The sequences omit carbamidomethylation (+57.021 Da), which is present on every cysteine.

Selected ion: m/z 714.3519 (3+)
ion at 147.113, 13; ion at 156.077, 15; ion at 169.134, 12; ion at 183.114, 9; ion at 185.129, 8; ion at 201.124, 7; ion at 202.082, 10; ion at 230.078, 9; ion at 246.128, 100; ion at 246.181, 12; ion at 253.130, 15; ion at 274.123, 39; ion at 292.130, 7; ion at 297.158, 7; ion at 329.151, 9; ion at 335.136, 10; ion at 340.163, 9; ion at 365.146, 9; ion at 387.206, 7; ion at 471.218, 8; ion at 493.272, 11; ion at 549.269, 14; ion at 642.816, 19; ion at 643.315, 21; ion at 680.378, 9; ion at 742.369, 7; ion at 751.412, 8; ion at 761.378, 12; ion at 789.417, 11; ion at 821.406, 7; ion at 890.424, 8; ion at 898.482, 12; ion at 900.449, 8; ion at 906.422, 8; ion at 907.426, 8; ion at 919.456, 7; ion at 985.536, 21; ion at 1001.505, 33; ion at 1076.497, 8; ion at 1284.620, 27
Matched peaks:
a2	246.128
b2	274.123
y12	1284.620
y12++ isotope	643.315
y12++	642.816
y1	147.113
y2	246.181
internal DGG	230.078
y9	900.449
b3	387.206
y7	742.369
Proposed sequence: CIIGLDGGAPWTSAGHACAVK, probability 0.90
Modified residues: only the fixed ones | Theoretical neutral mass: 2140.0194 Da | Precursor mass error: +6.8 ppm | Matched intensity: 46% | Bond coverage: 7 of 20 | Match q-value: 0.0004 | Peptide ends: one end was not made by the enzyme | Order not fixed by the main ion series: C1-I2, G4-A9, P10-T12, S13-A14, G15-A19

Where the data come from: Organism: Nematostella vectensis. Sample details: material: whole polyps (3 females pooled); strain: North Carolina population; treatment: control (20 °C, normal conditions). Protease used: trypsin. The instrument was Q Exactive, and the fragmentation method was HCD.